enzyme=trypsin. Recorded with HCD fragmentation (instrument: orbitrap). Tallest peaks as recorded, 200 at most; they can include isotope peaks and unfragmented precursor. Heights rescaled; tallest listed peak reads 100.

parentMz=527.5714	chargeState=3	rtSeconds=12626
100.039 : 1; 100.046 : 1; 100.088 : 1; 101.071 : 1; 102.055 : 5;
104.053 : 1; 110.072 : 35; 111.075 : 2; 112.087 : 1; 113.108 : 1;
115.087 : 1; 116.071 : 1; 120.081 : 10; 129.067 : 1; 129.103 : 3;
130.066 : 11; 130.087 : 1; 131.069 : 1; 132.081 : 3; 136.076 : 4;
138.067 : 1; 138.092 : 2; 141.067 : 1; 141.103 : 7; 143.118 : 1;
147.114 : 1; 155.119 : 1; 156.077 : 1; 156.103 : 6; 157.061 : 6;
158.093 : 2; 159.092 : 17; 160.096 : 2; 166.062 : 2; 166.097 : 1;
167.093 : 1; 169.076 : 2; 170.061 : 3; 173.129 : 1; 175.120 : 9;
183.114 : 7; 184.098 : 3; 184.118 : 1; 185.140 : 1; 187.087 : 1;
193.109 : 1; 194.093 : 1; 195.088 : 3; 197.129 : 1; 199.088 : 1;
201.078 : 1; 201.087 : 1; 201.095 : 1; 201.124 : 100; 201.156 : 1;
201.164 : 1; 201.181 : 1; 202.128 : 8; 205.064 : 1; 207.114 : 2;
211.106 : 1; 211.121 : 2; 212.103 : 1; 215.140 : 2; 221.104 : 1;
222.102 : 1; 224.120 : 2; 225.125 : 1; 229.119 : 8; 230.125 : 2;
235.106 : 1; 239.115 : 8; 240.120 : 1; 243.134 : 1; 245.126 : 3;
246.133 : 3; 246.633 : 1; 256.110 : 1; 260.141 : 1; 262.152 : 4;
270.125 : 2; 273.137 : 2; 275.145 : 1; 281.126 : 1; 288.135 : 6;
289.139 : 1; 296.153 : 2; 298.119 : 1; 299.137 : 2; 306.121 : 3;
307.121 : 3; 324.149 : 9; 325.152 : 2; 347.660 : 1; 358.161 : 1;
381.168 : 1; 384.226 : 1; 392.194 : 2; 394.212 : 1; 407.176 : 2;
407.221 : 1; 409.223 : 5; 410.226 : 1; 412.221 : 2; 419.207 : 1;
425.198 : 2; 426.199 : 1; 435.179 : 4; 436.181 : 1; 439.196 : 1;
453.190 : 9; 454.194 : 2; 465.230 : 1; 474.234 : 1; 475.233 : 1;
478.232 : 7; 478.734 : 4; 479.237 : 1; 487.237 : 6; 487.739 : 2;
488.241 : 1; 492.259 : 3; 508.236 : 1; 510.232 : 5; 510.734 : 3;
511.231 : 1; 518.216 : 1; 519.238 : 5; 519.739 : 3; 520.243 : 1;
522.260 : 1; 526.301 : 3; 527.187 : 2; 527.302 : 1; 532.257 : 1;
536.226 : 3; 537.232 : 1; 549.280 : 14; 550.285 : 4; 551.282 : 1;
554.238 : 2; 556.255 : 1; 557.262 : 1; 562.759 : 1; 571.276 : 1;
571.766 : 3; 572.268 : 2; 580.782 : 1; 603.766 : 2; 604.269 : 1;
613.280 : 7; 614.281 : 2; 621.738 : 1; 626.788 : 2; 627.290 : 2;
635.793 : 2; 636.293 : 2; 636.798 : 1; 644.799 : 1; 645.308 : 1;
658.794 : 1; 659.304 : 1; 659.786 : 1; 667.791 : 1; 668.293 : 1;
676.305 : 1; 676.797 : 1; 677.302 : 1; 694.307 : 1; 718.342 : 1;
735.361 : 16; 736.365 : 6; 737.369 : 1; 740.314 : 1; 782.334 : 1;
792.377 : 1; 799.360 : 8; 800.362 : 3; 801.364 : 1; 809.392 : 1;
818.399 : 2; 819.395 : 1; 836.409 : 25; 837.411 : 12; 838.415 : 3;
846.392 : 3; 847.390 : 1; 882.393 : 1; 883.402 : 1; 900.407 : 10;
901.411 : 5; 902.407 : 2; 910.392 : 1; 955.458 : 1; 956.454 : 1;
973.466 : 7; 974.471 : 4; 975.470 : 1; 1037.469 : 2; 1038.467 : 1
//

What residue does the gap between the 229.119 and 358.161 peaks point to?
The spacing of 129.042 matches glutamate (E), whose residue mass is 129.043.

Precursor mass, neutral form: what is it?
1579.692 Da, found by subtracting 1.00728 from the m/z and multiplying the difference by 3.

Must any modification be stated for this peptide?
Yes. The peptide carries the following: oxidation on M9.

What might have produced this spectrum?
DLEWHTWGM[Oxidation]FSR [firm]

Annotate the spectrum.
y1+ 175.120, y2+ 262.152, y3+ 409.223, y4+ 556.255, y5+ 613.280, y6+ 799.360, y7+ 900.407, y8+ 1037.469, y8++ 519.238, y10++ 676.797, b2+ 229.119, b3+ 358.161, y1-NH3+ 158.093, y2-NH3+ 245.126, y3-NH3+ 392.194, y4-CH4SO+ 492.259, y5-CH4SO+ 549.280, y6-CH4SO+ 735.361, y6-NH3+ 782.334, y7-CH4SO+ 836.409, y7-H2O+ 882.393, y8-CH4SO+ 973.466, y8-CH4SO++ 487.237, y8-H2O++ 510.232, y9-NH3++ 603.766, y10-CH4SO++ 644.799, y10-H2O++ 667.791, b2-H2O+ 211.106, a2+ 201.124, internal-GM[Oxidation] 205.064, internal-HT-CO 211.121, internal-LE-CO 215.140, internal-HT-H2O 221.104, internal-LE-H2O 225.125, internal-HT 239.115, internal-LE 243.134, internal-TW-CO 260.141, internal-TW-H2O 270.125, internal-TW 288.135, internal-WH-CO 296.153, internal-WH 324.149, internal-WHT 425.198, internal-EWH-H2O 435.179, internal-EWH 453.190, internal-EWHT 554.238, E immonium 102.055, M immonium 104.053, H immonium 110.072, R-NH3 immonium 112.087, F immonium 120.081, W immonium 159.092, H immonium isotope 111.075, W immonium isotope 160.096, b2+ isotope 230.125, internal-HT isotope 240.120, internal-TW isotope 289.139, internal-WH isotope 325.152, y3+ isotope 410.226, internal-WHT isotope 426.199, internal-EWH-H2O isotope 436.181, internal-EWH isotope 454.194, y8-CH4SO++ isotope 487.739, y8-CH4SO++ 2nd isotope 488.241, y8-H2O++ isotope 510.734, y8-H2O++ 2nd isotope 511.231, y8++ isotope 519.739, y8++ 2nd isotope 520.243, y5-CH4SO+ isotope 550.285, y4+ isotope 557.262, y9-NH3++ isotope 604.269, y5+ isotope 614.281, y10-H2O++ isotope 668.293, y10++ isotope 677.302, y6-CH4SO+ isotope 736.365, y6-CH4SO+ 2nd isotope 737.369, y6+ isotope 800.362, y6+ 2nd isotope 801.364, y7-CH4SO+ isotope 837.411, y7-CH4SO+ 2nd isotope 838.415, y7-H2O+ isotope 883.402, y7+ isotope 901.411, y7+ 2nd isotope 902.407, y8-CH4SO+ isotope 974.471, y8-CH4SO+ 2nd isotope 975.470, y8+ isotope 1038.467

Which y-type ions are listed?
y1, y2, y3, y4, y5, y6, y7, y8 and y10.